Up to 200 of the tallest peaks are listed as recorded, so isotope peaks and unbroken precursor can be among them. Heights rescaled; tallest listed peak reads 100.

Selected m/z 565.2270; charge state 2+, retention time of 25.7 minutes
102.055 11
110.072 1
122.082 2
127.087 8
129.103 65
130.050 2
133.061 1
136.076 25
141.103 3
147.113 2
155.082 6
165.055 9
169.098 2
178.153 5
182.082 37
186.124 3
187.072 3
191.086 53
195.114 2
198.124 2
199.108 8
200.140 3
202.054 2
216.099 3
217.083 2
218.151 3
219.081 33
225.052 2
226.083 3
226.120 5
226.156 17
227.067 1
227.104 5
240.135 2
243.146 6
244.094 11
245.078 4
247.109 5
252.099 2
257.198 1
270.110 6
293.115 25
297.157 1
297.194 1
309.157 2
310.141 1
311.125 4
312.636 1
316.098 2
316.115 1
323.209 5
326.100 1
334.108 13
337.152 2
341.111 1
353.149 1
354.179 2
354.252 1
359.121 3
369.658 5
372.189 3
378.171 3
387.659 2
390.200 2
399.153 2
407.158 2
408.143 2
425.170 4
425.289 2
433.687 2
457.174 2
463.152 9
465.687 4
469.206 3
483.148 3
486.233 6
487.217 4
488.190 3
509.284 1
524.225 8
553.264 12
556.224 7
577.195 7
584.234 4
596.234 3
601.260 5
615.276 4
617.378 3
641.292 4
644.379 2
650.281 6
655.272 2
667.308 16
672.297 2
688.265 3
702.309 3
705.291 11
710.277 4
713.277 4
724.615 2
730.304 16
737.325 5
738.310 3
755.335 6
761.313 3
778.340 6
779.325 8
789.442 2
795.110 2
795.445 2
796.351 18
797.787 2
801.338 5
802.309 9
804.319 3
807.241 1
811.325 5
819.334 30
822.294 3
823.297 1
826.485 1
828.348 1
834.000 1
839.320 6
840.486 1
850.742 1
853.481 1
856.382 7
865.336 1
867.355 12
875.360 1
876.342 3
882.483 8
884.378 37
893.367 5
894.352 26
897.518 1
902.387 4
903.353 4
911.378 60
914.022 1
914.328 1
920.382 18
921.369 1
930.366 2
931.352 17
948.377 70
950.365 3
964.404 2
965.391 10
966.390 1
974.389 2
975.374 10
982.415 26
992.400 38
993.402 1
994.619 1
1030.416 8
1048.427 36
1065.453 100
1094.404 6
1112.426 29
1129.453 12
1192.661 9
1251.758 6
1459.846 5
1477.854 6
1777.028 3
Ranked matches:
- M[+15.9949]ADENKNEY - 99%
Monoisotopic mass: 1128.4394 Da
Precursor mass error: +0.1 ppm
Intensity explained: 54%
Backbone bonds with an ion: 8 of 8
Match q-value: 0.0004
Protein: Formin-binding protein 1-like (FNBP1L, Q5T0N5)
Protein positions: 181-189
Taxon: Homo sapiens
Measured neutral mass: 1128.439 Da
What each peak is: 102.055 imm. E, 136.076 imm. Y, 155.082 b(2)-CH4SO, 182.082 y(1), 187.072 AD internal, 191.086 a(2), 216.099 EN-CO internal, 217.083 DE-CO internal, 219.081 b(2), 226.083 EN-H2O internal, 227.067 DE-H2O internal, 243.146 NK internal, 244.094 EN internal, 245.078 DE internal, 270.110 b(3)-CH4SO, 293.115 y(2)-H2O, 311.125 y(2), 316.098 b(3)-H2O, 316.115 ADE internal, 334.108 b(3), 341.111 DEN-H2O internal, 353.149 b(6)++, 354.179 ENK-H2O internal, 359.121 DEN internal, 372.189 ENK internal, 399.153 b(4)-CH4SO, 407.158 y(3)-H2O, 408.143 y(3)-NH3, 425.170 y(3), 463.152 b(4), 465.687 b(8)-H2O++, 486.233 ENKN internal, 487.217 DENK internal, 553.264 y(4), 556.224 prec-H2O++, 577.195 b(5), 641.292 b(6)-CH4SO, 650.281 y(5)-NH3, 667.308 y(5), 688.265 b(6)-NH3, 705.291 b(6), 755.335 b(7)-CH4SO, 778.340 y(6)-H2O, 779.325 y(6)-NH3, 796.351 y(6), 802.309 b(7)-NH3, 819.334 b(7), 884.378 b(8)-CH4SO, 893.367 y(7)-H2O, 894.352 y(7)-NH3, 911.378 y(7), 920.382 a(8), 930.366 b(8)-H2O, 931.352 b(8)-NH3, 948.377 b(8), 964.404 y(8)-H2O, 965.391 y(8)-NH3, 966.390 y(8)-NH3 iso1, 982.415 y(8), 1129.453 prec

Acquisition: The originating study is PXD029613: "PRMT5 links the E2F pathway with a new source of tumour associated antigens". Material from Homo sapiens was analysed. Sample conditions: strain: HCT116; material: colon cancer cells. Proteolytic digestion was not part of the sample preparation. Note that the instrument was Orbitrap Fusion Lumos.